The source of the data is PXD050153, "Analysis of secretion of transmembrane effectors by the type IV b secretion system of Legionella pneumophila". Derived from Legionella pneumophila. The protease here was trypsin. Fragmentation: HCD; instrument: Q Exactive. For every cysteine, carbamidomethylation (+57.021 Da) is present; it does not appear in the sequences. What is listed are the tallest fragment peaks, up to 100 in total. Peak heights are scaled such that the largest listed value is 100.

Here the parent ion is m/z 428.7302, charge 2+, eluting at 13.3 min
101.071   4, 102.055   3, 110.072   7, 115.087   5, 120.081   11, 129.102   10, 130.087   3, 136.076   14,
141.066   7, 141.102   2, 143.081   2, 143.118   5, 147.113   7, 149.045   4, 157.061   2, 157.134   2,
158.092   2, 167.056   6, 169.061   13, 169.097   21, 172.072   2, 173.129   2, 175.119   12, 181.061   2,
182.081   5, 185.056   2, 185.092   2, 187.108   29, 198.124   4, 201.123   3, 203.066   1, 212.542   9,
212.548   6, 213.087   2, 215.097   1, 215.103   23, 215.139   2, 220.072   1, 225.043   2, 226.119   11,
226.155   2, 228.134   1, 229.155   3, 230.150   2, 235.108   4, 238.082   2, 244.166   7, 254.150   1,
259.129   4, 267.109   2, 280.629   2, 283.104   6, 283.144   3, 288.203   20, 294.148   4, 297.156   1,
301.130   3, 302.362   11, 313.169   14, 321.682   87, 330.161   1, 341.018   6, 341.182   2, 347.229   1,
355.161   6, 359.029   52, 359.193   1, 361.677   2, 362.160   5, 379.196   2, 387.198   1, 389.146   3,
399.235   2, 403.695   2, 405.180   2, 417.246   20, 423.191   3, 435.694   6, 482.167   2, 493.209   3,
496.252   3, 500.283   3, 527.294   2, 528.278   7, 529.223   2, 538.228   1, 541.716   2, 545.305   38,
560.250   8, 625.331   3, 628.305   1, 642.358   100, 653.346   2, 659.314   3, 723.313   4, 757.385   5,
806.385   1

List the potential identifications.
* VDPQEIR (99%)

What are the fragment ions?
imm. Q at 101.071 | imm. E at 102.055 | y1-17 at 158.092 | y1 at 175.119 | int(DP-28) at 185.092 | a2 at 187.108 | int(PQ-28) at 198.124 | int(DP) at 213.087 | b2 at 215.103 | int(PQ) at 226.119 | y2 at 288.203 | b3-18 at 294.148 | y5-17^2 at 313.169 | y5^2 at 321.682 | int(PQE) at 355.161 | y6^2 at 379.196 | y3-18 at 399.235 | y3 at 417.246 | b4-17 at 423.191 | y4-18 at 527.294 | y4-17 at 528.278 | y4 at 545.305 | y5-17 at 625.331 | y5 at 642.358 | y6 at 757.385

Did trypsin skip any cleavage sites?
No missed sites.